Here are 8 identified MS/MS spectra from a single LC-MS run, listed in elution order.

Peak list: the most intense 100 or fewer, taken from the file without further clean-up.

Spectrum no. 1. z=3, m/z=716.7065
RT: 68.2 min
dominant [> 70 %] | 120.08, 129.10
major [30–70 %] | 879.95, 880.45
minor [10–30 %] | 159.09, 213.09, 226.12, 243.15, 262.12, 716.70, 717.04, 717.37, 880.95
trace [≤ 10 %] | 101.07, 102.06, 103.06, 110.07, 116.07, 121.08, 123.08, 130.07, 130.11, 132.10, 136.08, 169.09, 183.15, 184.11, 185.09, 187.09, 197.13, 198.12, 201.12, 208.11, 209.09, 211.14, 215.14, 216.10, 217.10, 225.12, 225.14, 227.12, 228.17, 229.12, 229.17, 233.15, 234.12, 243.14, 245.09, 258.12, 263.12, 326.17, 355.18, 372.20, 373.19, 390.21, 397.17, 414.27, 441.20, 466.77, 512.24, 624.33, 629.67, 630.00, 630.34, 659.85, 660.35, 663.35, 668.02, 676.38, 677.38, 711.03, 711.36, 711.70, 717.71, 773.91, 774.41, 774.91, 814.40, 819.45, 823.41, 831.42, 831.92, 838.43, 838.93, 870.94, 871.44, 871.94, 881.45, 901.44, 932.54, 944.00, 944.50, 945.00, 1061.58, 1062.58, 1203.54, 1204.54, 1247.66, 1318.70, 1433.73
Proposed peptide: FNKPDIDAWELRKGMNTL
Confidence in the match: 0.99
Cleavages seen: 13 of 17; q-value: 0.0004
What each peak is: 102.06 (Imm-E) | 120.08 (Imm-F) | 121.08 (Imm-F iso1) | 132.10 (y1) | 159.09 (Imm-W) | 185.09 (internal-PD-CO) | 201.12 (internal-DI-CO) | 213.09 (internal-PD) | 215.14 (y2-H2O) | 216.10 (internal-NT) | 225.12 (internal-EL-H2O) | 229.12 (internal-DI) | 233.15 (y2) | 234.12 (a2) | 243.14 (internal-EL) | 243.15 (internal-NK) | 245.09 (b2-NH3) | 258.12 (internal-AW) | 262.12 (b2) | 263.12 (b2 iso1) | 326.17 (internal-PDI) | 372.20 (b3-H2O) | 373.19 (b3-NH3) | 390.21 (b3) | 441.20 (internal-PDID) | 466.77 (y8(2+)) | 512.24 (internal-PDIDA) | 624.33 (y10(2+)) | 629.67 (y16(3+)) | 630.00 (y16(3+) iso1) | 630.34 (y16(3+) iso2) | 659.85 (y11(2+)) | 660.35 (y11(2+) iso1) | 663.35 (y6) | 711.03 (prec-NH3(3+)) | 711.36 (prec-NH3(3+) iso1) | 711.70 (prec-NH3(3+) iso2) | 716.70 (prec(3+)) | 717.04 (prec(3+) iso1) | 717.37 (prec(3+) iso2) | 717.71 (prec(3+) iso3) | 773.91 (y13(2+)) | 774.41 (y13(2+) iso1) | 774.91 (y13(2+) iso2) | 819.45 (y7) | 831.42 (y14(2+)) | 831.92 (y14(2+) iso1) | 870.94 (y15-H2O(2+)) | 871.44 (y15-NH3(2+)) | 871.94 (y15-NH3(2+) iso1) | 879.95 (y15(2+)) | 880.45 (y15(2+) iso1) | 880.95 (y15(2+) iso2) | 881.45 (y15(2+) iso3) | 901.44 (b8) | 932.54 (y8) | 944.00 (y16(2+)) | 944.50 (y16(2+) iso1) | 945.00 (y16(2+) iso2) | 1061.58 (y9) | 1062.58 (y9 iso1) | 1247.66 (y10) | 1318.70 (y11) | 1433.73 (y12)

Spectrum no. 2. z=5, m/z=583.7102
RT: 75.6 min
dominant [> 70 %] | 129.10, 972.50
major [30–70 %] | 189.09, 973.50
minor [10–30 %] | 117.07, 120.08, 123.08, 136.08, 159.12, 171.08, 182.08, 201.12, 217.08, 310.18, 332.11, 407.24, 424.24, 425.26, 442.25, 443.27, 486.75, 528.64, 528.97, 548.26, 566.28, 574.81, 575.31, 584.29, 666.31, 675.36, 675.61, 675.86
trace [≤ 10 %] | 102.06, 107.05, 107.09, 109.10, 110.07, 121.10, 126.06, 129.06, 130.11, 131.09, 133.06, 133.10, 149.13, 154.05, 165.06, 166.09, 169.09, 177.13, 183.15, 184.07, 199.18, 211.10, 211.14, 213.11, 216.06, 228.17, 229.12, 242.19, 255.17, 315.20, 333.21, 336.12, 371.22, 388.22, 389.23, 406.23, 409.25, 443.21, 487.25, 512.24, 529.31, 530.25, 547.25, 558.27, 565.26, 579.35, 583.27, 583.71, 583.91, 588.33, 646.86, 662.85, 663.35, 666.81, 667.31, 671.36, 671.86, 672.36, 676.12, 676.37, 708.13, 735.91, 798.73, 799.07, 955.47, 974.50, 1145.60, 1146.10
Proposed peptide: SEDLLKEHYTDLKDRPFFTGLVKY
Confidence in the match: 0.90
Cleavages seen: 10 of 23; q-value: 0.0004
What each peak is: 102.06 (Imm-E) | 110.07 (Imm-H) | 120.08 (Imm-F) | 136.08 (Imm-Y) | 182.08 (y1) | 189.09 (a2) | 217.08 (b2) | 310.18 (y2) | 332.11 (b3) | 409.25 (y3) | 528.64 (y13(3+)) | 528.97 (y13(3+) iso1) | 529.31 (y13(3+) iso2) | 558.27 (b5) | 579.35 (y5) | 583.71 (prec(5+)) | 583.91 (prec(5+) iso1) | 662.85 (y11-H2O(2+)) | 663.35 (internal-PFFTGL) | 666.31 (b11(2+)) | 666.81 (b11(2+) iso1) | 667.31 (b11(2+) iso2) | 671.86 (y11(2+)) | 672.36 (y11(2+) iso1) | 735.91 (y12(2+))

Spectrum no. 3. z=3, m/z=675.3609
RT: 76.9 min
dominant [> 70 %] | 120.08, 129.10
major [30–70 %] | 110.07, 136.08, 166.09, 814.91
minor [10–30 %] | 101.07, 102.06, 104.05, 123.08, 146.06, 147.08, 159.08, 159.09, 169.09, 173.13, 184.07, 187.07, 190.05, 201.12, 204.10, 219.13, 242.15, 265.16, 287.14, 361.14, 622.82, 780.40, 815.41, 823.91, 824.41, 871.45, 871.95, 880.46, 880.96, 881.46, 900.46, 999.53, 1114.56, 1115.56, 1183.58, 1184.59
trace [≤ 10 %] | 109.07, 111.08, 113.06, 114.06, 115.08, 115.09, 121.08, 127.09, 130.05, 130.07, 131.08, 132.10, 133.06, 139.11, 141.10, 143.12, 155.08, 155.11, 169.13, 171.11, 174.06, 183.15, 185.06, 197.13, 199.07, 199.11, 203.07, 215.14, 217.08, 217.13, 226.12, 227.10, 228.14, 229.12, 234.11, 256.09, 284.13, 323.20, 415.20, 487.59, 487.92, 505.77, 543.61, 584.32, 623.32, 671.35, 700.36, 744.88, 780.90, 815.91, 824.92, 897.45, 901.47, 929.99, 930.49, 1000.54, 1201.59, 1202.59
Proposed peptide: ESRKGKELDSNPFASLVF
Confidence in the match: 0.90
Cleavages seen: 8 of 17; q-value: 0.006
What each peak is: 102.06 (a1) | 120.08 (Imm-F) | 121.08 (Imm-F iso1) | 166.09 (y1) | 199.07 (b2-H2O) | 217.08 (b2) | 265.16 (y2) | 622.82 (b11(2+)) | 623.32 (b11(2+) iso1) | 671.35 (b12(2+)) | 744.88 (b13(2+)) | 780.40 (b14(2+)) | 780.90 (b14(2+) iso1) | 814.91 (b15-H2O(2+)) | 815.41 (b15-H2O(2+) iso1) | 815.91 (b15-H2O(2+) iso2) | 823.91 (b15(2+)) | 824.41 (b15(2+) iso1) | 824.92 (b15(2+) iso2) | 871.45 (b16-H2O(2+)) | 871.95 (b16-H2O(2+) iso1) | 880.46 (b16(2+)) | 880.96 (b16(2+) iso1) | 881.46 (b16(2+) iso2) | 929.99 (b17(2+)) | 930.49 (b17(2+) iso1)

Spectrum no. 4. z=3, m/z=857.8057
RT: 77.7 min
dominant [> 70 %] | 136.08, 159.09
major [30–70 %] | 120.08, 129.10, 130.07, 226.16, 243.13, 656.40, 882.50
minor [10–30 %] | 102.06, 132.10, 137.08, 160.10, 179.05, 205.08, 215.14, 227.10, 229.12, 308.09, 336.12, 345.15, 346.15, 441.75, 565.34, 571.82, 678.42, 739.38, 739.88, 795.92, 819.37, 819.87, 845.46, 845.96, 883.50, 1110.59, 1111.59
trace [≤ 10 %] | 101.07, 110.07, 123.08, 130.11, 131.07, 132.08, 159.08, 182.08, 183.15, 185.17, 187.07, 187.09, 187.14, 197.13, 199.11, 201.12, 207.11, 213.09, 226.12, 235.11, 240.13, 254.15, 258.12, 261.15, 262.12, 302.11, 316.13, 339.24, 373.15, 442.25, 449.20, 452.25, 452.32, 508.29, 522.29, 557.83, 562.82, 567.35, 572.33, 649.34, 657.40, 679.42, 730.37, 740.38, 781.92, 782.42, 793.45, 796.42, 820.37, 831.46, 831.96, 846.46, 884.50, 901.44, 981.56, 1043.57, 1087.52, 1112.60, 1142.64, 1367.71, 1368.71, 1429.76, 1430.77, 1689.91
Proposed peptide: ELRKGMNTLVGYDLVPEPKIIDA
Confidence in the match: 0.99
Cleavages seen: 8 of 22; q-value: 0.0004
What each peak is: 102.06 (a1) | 136.08 (Imm-Y) | 137.08 (Imm-Y iso1) | 187.07 (y2-H2O) | 205.08 (y2) | 215.14 (a2) | 243.13 (b2) | 336.12 (internal-GYD) | 339.24 (internal-PKI) | 441.75 (y8(2+)) | 442.25 (y8(2+) iso1) | 449.20 (internal-GYDL) | 452.25 (internal-PEPK) | 452.32 (internal-PKII) | 522.29 (b9(2+)) | 562.82 (b10-H2O(2+)) | 565.34 (internal-PEPKI) | 567.35 (internal-PKIID) | 571.82 (b10(2+)) | 572.33 (b10(2+) iso1) | 656.40 (y6) | 657.40 (y6 iso1) | 678.42 (internal-PEPKII) | 679.42 (internal-PEPKII iso1) | 730.37 (b13-H2O(2+)) | 739.38 (b13(2+)) | 739.88 (b13(2+) iso1) | 740.38 (b13(2+) iso2) | 795.92 (b14(2+)) | 796.42 (b14(2+) iso1) | 845.46 (b15(2+)) | 845.96 (b15(2+) iso1) | 846.46 (b15(2+) iso2) | 882.50 (y8) | 883.50 (y8 iso1) | 884.50 (y8 iso2) | 981.56 (y9) | 1043.57 (b9) | 1142.64 (b10) | 1429.76 (y13) | 1430.77 (y13 iso1) | 1689.91 (b15)

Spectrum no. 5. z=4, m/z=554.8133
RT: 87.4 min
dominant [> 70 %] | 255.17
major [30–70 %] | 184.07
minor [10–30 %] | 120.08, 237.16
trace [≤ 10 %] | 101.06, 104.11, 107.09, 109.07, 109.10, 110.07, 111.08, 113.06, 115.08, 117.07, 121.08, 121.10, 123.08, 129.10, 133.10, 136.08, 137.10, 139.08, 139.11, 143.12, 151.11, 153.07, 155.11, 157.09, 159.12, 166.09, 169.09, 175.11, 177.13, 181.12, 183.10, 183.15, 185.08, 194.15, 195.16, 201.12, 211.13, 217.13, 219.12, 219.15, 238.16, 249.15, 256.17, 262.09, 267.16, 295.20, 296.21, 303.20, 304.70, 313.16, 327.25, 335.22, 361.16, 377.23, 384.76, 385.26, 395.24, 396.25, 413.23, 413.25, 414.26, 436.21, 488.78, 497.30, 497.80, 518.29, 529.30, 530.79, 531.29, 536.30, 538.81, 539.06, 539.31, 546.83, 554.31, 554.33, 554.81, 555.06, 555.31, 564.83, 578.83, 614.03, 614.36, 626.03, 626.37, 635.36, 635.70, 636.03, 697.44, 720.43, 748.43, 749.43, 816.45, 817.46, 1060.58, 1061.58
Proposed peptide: DLRKLAVNM(+15.99)VPFPRLHFF
Confidence in the match: 0.90
Cleavages seen: 6 of 17; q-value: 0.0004
What each peak is: 110.07 (Imm-H) | 120.08 (Imm-F) | 121.08 (Imm-F iso1) | 166.09 (y1) | 201.12 (a2) | 304.70 (b5-H2O(2+)) | 313.16 (y2) | 529.30 (b9(2+)) | 530.79 (y8(2+)) | 531.29 (y8(2+) iso1) | 538.81 (prec-CH4SO(4+)) | 539.06 (prec-CH4SO(4+) iso1) | 539.31 (prec-CH4SO(4+) iso2) | 554.81 (prec(4+)) | 555.06 (prec(4+) iso1) | 555.31 (prec(4+) iso2) | 578.83 (b10(2+)) | 635.36 (b16(3+)) | 635.70 (b16(3+) iso1) | 636.03 (b16(3+) iso2) | 697.44 (b6) | 816.45 (y6) | 817.46 (y6 iso1) | 1060.58 (y8) | 1061.58 (y8 iso1)

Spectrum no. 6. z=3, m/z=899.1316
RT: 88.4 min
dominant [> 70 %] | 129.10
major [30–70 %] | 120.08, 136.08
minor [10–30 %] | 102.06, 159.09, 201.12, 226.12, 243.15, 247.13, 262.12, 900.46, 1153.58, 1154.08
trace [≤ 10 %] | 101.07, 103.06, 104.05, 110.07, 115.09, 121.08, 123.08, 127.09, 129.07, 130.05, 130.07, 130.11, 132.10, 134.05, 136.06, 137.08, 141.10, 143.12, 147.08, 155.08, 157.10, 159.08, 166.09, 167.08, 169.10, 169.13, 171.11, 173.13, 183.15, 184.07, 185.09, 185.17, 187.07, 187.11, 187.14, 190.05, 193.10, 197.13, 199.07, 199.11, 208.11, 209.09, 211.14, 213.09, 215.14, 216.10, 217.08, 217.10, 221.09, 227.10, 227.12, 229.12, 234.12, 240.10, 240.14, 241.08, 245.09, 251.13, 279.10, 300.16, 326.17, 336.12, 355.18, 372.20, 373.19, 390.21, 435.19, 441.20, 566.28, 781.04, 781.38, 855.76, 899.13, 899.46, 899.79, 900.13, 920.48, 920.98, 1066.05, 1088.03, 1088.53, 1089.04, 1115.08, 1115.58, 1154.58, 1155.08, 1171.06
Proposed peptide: FNKPDIDAWELRKGMNTLVGYDL
Confidence in the match: 0.90
Cleavages seen: 6 of 22; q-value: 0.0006
What each peak is: 102.06 (Imm-E) | 104.05 (Imm-M) | 120.08 (Imm-F) | 121.08 (Imm-F iso1) | 132.10 (y1) | 136.08 (Imm-Y) | 137.08 (Imm-Y iso1) | 159.09 (Imm-W) | 229.12 (y2-H2O) | 234.12 (a2) | 245.09 (b2-NH3) | 247.13 (y2) | 262.12 (b2) | 300.16 (internal-IDA) | 326.17 (internal-PDI) | 336.12 (internal-GYD) | 372.20 (b3-H2O) | 373.19 (b3-NH3) | 390.21 (b3) | 435.19 (internal-VGYD) | 441.20 (internal-PDID) | 566.28 (y5) | 899.13 (prec(3+)) | 899.46 (prec(3+) iso1) | 899.79 (prec(3+) iso2) | 900.13 (prec(3+) iso3) | 1115.08 (b19(2+)) | 1115.58 (b19(2+) iso1) | 1153.58 (y20(2+)) | 1154.08 (y20(2+) iso1) | 1154.58 (y20(2+) iso2) | 1155.08 (y20(2+) iso3)

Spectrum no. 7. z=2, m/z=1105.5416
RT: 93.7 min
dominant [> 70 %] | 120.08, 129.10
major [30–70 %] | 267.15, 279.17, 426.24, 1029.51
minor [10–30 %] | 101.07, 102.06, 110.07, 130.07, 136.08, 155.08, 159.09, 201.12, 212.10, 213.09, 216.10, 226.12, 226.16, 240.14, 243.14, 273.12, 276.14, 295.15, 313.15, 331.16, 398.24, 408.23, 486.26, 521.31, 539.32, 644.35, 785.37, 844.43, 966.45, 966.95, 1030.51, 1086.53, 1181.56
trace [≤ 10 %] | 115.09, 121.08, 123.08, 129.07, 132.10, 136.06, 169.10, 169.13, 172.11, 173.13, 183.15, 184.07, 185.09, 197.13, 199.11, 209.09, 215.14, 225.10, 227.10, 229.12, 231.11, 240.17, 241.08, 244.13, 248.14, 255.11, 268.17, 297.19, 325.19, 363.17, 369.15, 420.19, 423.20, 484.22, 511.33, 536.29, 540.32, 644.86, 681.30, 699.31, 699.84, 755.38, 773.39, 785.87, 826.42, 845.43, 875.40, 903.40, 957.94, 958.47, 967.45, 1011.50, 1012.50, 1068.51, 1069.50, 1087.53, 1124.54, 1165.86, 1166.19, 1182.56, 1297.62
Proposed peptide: TGPGILSM(+15.99)ANAGPNTNGSQFFI
Confidence in the match: 0.98
Cleavages seen: 11 of 21; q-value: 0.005
What each peak is: 101.07 (Imm-Q) | 120.08 (Imm-F) | 121.08 (Imm-F iso1) | 132.10 (y1) | 212.10 (internal-GPG) | 226.12 (internal-AGP) | 255.11 (internal-TNG-H2O) | 268.17 (internal-PGI) | 273.12 (internal-TNG) | 279.17 (y2) | 313.15 (b4) | 325.19 (internal-GPGI) | 363.17 (internal-SQF) | 398.24 (a5) | 408.23 (b5-H2O) | 420.19 (internal-GSQF) | 423.20 (internal-QFF) | 426.24 (b5) | 484.22 (internal-PNTNG) | 511.33 (a6) | 521.31 (b6-H2O) | 536.29 (y4-H2O) | 539.32 (b6) | 540.32 (b6 iso1) | 755.38 (b8-H2O) | 773.39 (b8) | 826.42 (b9-H2O) | 844.43 (b9) | 845.43 (b9 iso1) | 958.47 (b10) | 1011.50 (b11-H2O) | 1012.50 (b11-H2O iso1) | 1029.51 (b11) | 1030.51 (b11 iso1) | 1068.51 (b12-H2O) | 1069.50 (b12-NH3) | 1086.53 (b12) | 1087.53 (b12 iso1) | 1124.54 (y10) | 1181.56 (y11) | 1182.56 (y11 iso1) | 1297.62 (b14)

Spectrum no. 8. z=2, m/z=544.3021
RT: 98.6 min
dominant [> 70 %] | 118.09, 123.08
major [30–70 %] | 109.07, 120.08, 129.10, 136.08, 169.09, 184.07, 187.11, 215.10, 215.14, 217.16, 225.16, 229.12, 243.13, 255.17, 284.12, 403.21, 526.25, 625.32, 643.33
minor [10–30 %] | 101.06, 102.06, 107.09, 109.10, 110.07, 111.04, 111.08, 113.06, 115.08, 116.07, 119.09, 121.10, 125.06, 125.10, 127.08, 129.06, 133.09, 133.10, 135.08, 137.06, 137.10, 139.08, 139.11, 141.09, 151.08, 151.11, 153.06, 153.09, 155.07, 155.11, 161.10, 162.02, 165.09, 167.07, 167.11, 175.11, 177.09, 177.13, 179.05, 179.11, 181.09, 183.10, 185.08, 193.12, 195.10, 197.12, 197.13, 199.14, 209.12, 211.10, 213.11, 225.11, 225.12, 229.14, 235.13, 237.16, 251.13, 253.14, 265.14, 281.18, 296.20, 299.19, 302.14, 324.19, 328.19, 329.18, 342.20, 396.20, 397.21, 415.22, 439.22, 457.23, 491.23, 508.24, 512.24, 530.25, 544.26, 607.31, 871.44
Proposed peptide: ELVDSVLDVV
Confidence in the match: 0.95
Cleavages seen: 6 of 9; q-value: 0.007
What each peak is: 102.06 (a1) | 118.09 (y1) | 199.14 (y2-H2O) | 215.14 (a2) | 217.16 (y2) | 225.12 (b2-H2O) | 243.13 (b2) | 284.12 (internal-VDS-H2O) | 302.14 (internal-VDS) | 324.19 (b3-H2O) | 328.19 (internal-LVD) | 342.20 (b3) | 415.22 (internal-LVDS) | 439.22 (b4-H2O) | 457.23 (b4) | 526.25 (b5-H2O) | 625.32 (b6-H2O) | 643.33 (b6) | 871.44 (b8)

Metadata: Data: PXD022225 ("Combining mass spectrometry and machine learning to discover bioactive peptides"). Source organism: Mus musculus. Which protease was used? None; the peptides were measured undigested. Fragmentation used: HCD.